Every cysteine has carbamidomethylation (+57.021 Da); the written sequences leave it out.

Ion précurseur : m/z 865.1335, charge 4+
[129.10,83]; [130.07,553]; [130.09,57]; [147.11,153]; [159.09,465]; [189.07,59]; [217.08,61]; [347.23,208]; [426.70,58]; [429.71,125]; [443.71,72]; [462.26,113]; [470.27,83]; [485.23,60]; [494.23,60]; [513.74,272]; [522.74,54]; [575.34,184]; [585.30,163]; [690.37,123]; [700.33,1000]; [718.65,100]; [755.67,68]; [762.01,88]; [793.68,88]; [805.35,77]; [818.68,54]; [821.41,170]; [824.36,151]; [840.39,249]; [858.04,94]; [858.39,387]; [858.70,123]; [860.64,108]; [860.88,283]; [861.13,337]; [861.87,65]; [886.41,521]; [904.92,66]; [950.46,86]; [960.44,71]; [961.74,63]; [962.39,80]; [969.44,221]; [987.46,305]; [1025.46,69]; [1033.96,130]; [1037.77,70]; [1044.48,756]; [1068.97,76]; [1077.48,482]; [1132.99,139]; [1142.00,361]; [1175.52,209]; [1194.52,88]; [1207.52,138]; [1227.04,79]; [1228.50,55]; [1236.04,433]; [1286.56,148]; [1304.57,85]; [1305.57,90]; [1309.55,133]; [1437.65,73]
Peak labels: 129.10: y(1)-H2O; 130.09: y(1)-NH3; 147.11: y(1); 159.09: immonium W; 189.07: internal GM; 217.08: internal ES; 347.23: y(3); 443.71: b(7) 2+; 462.26: y(4); 470.27: b(4); 485.23: b(8)-H2O 2+; 494.23: b(8) 2+; 513.74: b(9)-H2O 2+; 522.74: b(9) 2+; 575.34: y(5); 585.30: b(5); 690.37: y(6); 700.33: b(6); 718.65: y(18) 3+; 793.68: b(20) 3+; 805.35: y(20) 3+; 821.41: y(7); 824.36: y(21) 3+; 840.39: y(14) 2+; 858.04: y(22) 3+; 860.64: parent-H2O 4+; 860.88: parent-NH3 4+; 861.13: parent-NH3 4+ M+1; 886.41: b(7); 904.92: y(15) 2+; 950.46: y(8); 960.44: y(16)-H2O 2+; 969.44: y(16) 2+; 987.46: b(8); 1025.46: y(17)-NH3 2+; 1033.96: y(17) 2+; 1037.77: b(26) 3+; 1044.48: b(9); 1068.97: y(18)-NH3 2+; 1077.48: y(18) 2+; 1132.99: y(19)-H2O 2+; 1142.00: y(19) 2+; 1175.52: b(10); 1194.52: y(10); 1207.52: y(20) 2+; 1227.04: y(21)-H2O 2+; 1236.04: y(21) 2+; 1286.56: y(22) 2+; 1304.57: b(11); 1305.57: b(11) M+1; 1309.55: y(11); 1437.65: y(12)
Call: RLAEDDWTGMESEEENKKDDEEMDIDTVK
Estimated confidence: very high
Modifications: none; Formula: C141H221N37O60S2; Measured neutral mass: 3456.505 Da; Order not shown by the fragments: R1-E4, N16-K17, T27-V28

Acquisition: The sample derives from Homo sapiens. Protease for the digest: trypsin. How were the ions fragmented? By HCD.